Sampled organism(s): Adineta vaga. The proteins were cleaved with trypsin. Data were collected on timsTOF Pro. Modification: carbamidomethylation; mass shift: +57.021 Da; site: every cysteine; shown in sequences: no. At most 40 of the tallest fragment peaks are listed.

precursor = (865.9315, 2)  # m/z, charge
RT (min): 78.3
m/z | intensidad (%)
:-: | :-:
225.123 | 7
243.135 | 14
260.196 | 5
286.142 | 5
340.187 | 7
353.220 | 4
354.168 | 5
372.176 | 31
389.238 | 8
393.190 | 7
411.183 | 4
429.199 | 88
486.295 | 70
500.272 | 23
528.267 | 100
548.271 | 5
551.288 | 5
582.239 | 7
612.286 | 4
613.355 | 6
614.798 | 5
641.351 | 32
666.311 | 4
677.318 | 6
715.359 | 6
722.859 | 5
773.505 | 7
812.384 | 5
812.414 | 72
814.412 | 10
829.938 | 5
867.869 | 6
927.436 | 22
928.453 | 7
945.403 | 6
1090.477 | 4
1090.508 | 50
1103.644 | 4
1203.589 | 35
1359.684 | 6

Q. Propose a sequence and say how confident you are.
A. [+42.0106]-SIEGVIYDPNDPELK
Reliability: near certain

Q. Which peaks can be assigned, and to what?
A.
mz,ion
225.123,b2-18
243.135,b2
260.196,y2
286.142,int. EGV
340.187,int. PEL
354.168,b3-18
372.176,b3
389.238,y3
411.183,b4-18
429.199,b4
486.295,y4
500.272,a5
528.267,b5
613.355,a6
641.351,b6
666.311,int. PNDPEL
715.359,y6
812.414,y7
927.436,y8
1090.508,y9
1203.589,y10
1359.684,y12

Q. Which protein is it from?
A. Myosin heavy chain (EDS130_LOCUS23763, A0A814UHK3, Adineta ricciae), residues 2 to 16; the same sequence is also encoded elsewhere (other genes: 3).

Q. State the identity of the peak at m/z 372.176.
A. The ion observed at m/z 372.176 is b3. It represents the first 3 residues (SIE), charge 1+.